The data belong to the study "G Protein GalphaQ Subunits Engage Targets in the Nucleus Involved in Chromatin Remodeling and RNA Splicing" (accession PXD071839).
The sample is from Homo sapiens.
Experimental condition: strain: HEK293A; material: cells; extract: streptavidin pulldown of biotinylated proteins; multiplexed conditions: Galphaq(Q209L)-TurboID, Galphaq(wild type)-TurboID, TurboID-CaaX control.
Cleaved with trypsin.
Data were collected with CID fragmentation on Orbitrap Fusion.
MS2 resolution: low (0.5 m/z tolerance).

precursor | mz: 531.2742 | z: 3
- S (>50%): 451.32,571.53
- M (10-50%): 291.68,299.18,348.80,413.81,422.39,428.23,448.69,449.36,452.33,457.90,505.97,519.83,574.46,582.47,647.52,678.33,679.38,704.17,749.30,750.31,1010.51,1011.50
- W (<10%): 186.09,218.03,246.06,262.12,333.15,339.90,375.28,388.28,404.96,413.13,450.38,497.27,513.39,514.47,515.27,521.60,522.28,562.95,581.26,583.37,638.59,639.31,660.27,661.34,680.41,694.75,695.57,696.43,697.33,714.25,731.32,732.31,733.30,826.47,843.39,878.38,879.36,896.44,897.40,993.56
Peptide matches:
1. NALESYAFNMK[TMTpro] 0.99
Modifications: a TMTpro tag on K11
Calculated monoisotopic mass: 1590.8037 Da
Precursor error: -1.8 ppm
Bonds covered: 9 of 10
Ion assignments: 186.09 (b2); 291.68 (y2(2+)); 299.18 (b3); 348.80 (y3(2+)); 375.28 (b7(2+)); 422.39 (y4(2+)); 428.23 (b4); 448.69 (b8(2+)); 451.32 (y1); 452.33 (y1 iso1); 457.90 (y5(2+)); 505.97 (b9(2+)); 515.27 (b5); 571.53 (b10(2+)); 582.47 (y2); 583.37 (y2 iso1); 647.52 (y8(2+)); 660.27 (b6-H2O); 678.33 (b6); 679.38 (y3-NH3); 680.41 (y3-NH3 iso1); 696.43 (y3); 697.33 (y3 iso1); 704.17 (y9(2+)); 731.32 (b7-H2O); 732.31 (b7-NH3); 733.30 (b7-NH3 iso1); 749.30 (b7); 750.31 (b7 iso1); 826.47 (y4-NH3); 843.39 (y4); 878.38 (b8-H2O); 879.36 (b8-NH3); 896.44 (b8); 897.40 (b8 iso1); 1010.51 (b9); 1011.50 (b9 iso1)